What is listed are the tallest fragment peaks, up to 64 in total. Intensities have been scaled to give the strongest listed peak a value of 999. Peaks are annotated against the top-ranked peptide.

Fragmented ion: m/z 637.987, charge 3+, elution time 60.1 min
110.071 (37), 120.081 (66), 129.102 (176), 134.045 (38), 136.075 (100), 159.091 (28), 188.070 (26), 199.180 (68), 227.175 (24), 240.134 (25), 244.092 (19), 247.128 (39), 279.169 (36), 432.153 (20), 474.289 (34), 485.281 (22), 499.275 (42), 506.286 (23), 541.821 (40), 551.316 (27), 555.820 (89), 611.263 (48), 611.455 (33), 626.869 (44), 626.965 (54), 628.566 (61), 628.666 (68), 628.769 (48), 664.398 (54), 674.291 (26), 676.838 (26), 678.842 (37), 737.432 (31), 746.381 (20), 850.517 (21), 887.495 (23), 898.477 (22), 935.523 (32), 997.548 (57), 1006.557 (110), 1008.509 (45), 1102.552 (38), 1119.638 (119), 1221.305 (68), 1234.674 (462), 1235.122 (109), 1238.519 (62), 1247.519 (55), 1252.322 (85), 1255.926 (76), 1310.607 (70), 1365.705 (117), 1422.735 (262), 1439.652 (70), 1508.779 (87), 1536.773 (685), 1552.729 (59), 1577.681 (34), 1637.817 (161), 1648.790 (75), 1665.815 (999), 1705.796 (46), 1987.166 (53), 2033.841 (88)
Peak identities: H immonium at 110.071; y1 at 134.045; a2 at 199.180; b2 at 227.175; int NE at 244.092; y2 at 247.128; int MGNE at 432.153; b10-H2O 2+ at 551.316; b8 at 935.523; b9 at 1006.557; b10 at 1119.638; b11 at 1234.674; b12 at 1365.705; b13 at 1422.735; a14 at 1508.779; b14 at 1536.773; a15 at 1637.817; b15-NH3 at 1648.790; b15 at 1665.815
Peptide call: IIGNLRHMALDMGNEID
Confidence in the match: firm
Calculated monoisotopic mass: 1910.9343 Da
Matched intensity: 59%
Cleavages seen: 10 of 16
Protein match: Synaptosomal-associated protein 25 (SNAP25, P60880)
Species: Homo sapiens
Measured neutral mass: 1910.939 Da
Residues the ladder does not order: G3-M8

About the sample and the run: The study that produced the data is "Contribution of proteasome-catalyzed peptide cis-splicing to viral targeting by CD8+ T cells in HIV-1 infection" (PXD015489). The sample was obtained from Homo sapiens. Recorded for this sample: strain: C8166; material: T cell line cells; treatment: uninfected; extract: HLA class I-bound peptides (W6/32 immunoprecipitation). Proteolytic digestion was not part of the sample preparation. The instrument used was Orbitrap Fusion Lumos.